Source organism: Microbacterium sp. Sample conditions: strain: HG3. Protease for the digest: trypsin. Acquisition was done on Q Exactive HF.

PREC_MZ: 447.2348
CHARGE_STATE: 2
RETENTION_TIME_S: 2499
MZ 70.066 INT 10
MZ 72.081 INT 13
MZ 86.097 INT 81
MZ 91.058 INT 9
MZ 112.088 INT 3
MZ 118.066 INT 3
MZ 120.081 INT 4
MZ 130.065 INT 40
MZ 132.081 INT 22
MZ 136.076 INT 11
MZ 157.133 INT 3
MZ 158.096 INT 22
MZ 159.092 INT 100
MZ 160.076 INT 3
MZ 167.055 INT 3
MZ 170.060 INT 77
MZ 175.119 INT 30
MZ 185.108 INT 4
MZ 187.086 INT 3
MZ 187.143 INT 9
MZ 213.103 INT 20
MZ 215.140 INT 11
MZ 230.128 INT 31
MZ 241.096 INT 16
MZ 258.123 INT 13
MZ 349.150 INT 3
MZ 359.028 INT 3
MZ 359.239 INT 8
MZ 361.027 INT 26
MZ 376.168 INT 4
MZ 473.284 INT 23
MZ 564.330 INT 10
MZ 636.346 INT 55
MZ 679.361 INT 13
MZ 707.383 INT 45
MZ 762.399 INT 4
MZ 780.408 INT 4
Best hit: WAYNALR [99%]
Modified residues: none; Mass error: -0.5 ppm; Share of listed intensity explained: 54%
Peak labels: y1 (175.119); y3 (359.239); y4 (473.284); y5 (636.346); y6 (707.383); b2 (258.123); a2 (230.128); int. AYN (349.150); Imm-L/I (86.097); Imm-R-NH3 (112.088); Imm-Y (136.076); Imm-W (159.092)